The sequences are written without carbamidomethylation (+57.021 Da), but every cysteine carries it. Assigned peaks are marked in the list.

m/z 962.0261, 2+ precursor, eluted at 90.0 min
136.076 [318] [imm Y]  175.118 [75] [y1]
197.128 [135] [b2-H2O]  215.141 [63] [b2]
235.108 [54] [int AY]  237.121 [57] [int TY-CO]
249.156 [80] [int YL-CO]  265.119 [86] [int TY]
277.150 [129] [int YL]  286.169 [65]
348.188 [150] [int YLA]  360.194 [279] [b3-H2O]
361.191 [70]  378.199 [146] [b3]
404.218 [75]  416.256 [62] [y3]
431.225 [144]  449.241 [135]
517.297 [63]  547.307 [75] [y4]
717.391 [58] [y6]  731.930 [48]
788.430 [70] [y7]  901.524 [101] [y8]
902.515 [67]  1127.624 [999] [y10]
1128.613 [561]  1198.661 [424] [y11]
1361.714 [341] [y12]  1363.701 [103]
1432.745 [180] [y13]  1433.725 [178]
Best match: ITYLAYAPEIAAVMLQR (confidence 0.99)
Modified residues: none
Elemental formula: C89H143N21O24S
Matched intensity: 72%
From protein: Band 7 domain-containing protein (SP_2132, A0A0H2US28)
Location: 251-267
Organism: Streptococcus pneumoniae
Measured neutral mass: 1922.038 Da
Order not shown by the fragments: I1-T2, P8-E9, A12-V13, L15-Q16

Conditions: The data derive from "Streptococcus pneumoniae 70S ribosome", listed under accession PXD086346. This one is from Streptococcus pneumoniae TIGR4. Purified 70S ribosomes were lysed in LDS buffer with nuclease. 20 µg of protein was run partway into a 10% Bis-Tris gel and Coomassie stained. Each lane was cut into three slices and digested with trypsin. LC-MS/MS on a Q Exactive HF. Sample conditions: strain: TIGR4; material: purified 70S ribosome; genotype: wild type; extract: in-gel trypsin digest, three gel slices. Cleaved with trypsin. The spectra were recorded on Q Exactive HF.